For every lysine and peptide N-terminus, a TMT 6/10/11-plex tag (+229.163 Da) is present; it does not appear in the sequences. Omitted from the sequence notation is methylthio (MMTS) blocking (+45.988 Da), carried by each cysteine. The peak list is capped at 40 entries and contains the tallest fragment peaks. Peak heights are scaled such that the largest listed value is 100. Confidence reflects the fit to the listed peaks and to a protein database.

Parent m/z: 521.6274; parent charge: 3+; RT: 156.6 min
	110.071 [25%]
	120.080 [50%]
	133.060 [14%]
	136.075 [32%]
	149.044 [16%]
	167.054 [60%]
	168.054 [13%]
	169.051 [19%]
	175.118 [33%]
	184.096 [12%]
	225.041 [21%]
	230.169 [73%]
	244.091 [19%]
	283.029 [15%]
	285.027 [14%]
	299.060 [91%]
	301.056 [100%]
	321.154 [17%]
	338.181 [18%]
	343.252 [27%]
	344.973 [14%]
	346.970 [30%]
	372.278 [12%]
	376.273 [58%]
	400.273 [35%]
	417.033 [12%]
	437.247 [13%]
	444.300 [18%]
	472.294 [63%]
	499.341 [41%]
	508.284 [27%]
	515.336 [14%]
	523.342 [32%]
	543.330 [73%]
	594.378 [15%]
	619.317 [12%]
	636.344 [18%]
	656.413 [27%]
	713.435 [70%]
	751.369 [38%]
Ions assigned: 175.118: y1 | 338.181: y2 | 437.247: y3 | 508.284: y4 | 636.344: y5 | 751.369: y6 | 343.252: b1 | 472.294: b2 | 543.330: b3 | 656.413: b4 | 713.435: b5 | 321.154: y2-17 | 619.317: y5-17 | 444.300: a2 | 515.336: a3 | 136.075: immonium Y | 230.169: intact tag
Likeliest peptide: LEALGVDQAVYR [0.99]
Modified residues: only the fixed ones | Calculated mass: 1561.8667 Da | Precursor error: -4.0 ppm | Intensity explained: 44% | Bonds covered: 11 of 11 | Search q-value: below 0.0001 | Protein: Coiled-coil domain-containing protein 43 (Ccdc43, Q5BK07) | Residues: 28-39 | Organism: Rattus norvegicus | Measured neutral mass: 1561.860 Da

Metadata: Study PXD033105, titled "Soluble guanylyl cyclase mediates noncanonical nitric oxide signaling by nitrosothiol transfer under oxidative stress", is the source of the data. Species listed for the study: Mus musculus and Rattus norvegicus. enzyme=trypsin. The instrument was Q Exactive HF.